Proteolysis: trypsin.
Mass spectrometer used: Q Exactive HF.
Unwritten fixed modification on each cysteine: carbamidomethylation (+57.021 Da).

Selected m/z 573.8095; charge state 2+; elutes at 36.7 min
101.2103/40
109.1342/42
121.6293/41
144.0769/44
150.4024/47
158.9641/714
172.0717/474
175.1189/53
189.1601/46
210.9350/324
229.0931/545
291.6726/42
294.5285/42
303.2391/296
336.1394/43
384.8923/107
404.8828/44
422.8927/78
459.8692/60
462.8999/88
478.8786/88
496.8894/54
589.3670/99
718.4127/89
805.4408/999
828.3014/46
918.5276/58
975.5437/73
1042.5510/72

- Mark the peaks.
  175.1189 is y1 +R, 589.3670 is y5, 718.4127 is y6 +E, 805.4408 is y7 +S, 918.5276 is y8 +I, 975.5437 is y9 +G, 172.0717 is b2 +NG, 229.0931 is b3 +G, 144.0769 is a2

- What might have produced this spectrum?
  NGGISETITVR (prob. 99%)

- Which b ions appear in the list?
  b2 and b3.

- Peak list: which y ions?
  y1, y5, y6, y7, y8 and y9.

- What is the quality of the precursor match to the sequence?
  The m/z should be 573.8093 in theory, so the error is +0.3 ppm.

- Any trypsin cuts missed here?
  Count: 0.